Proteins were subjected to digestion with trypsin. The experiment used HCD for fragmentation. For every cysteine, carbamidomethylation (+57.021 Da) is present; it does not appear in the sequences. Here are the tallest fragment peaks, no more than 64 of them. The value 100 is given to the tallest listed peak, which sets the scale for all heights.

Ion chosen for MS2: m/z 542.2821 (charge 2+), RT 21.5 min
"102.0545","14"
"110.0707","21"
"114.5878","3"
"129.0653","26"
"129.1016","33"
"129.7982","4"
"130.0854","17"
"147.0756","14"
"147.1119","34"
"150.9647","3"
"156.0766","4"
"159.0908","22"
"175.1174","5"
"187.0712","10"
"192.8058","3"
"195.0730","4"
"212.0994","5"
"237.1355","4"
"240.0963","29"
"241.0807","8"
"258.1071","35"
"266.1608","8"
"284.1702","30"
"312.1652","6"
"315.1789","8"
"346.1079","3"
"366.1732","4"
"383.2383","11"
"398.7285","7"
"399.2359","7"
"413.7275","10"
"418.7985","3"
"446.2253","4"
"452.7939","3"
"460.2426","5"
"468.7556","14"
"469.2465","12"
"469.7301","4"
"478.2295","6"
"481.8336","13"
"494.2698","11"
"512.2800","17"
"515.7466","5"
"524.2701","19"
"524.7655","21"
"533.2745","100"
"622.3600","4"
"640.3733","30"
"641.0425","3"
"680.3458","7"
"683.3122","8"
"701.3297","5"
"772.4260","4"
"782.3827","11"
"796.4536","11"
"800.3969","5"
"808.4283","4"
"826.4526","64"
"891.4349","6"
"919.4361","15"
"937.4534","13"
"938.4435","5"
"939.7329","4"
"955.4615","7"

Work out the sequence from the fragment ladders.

Converting the precursor at m/z 542.2821 (2+) to neutral mass gives 1082.550 Da.

Start at 19.018 (water plus a proton) and follow the y series from the C-terminus:
y1 147.1119: +128.0941 = K
y2 284.1702: +137.0583 = H
y3 383.2383: +99.0681 = V
y4 512.2800: +129.0417 = E
y5 640.3733: +128.0933 = K
y6 826.4526: +186.0793 = W
Delta (MH+ - last y): 257.10 = perhaps A + W, or E + Q (order unknown)

b ladder from the N-terminus, baseline proton = 1.007:
b2 258.1071: +257.0998 = perhaps A + W, or C(+57.02) + P, or E + Q (order unknown)
b 800.3969: +542.2898 = an open gap
b 937.4534: +137.0565 = H
From the final b ion to the full peptide (MH+, water subtracted): 128.09 = K

Result: <gap 257.0998>WKEVHK, incomplete where a mass is shown.

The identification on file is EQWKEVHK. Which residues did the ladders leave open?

257.0998: EQ, 257.101 by calculation
Its calculated mass is 1082.551 Da, and the precursor gives 1082.550.

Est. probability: 99%
Peaks accounted for: 102.05 a1, 110.07 Imm-H, 129.10 y1-H2O, 130.09 y1-NH3, 147.11 y1, 159.09 Imm-W, 237.14 int. VH, 240.10 b2-H2O, 241.08 b2-NH3, 258.11 b2, 266.16 y2-H2O, 284.17 y2, 315.18 int. WK, 366.17 int. EVH, 383.24 y3, 413.73 y6++, 468.76 y7-H2O++, 469.25 y7-NH3++, 494.27 y4-H2O, 512.28 y4, 533.27 precursor-H2O++, 622.36 y5-H2O, 640.37 y5, 683.31 b5-H2O, 782.38 b6-H2O, 800.40 b6, 826.45 y6, 919.44 b7-H2O, 937.45 b7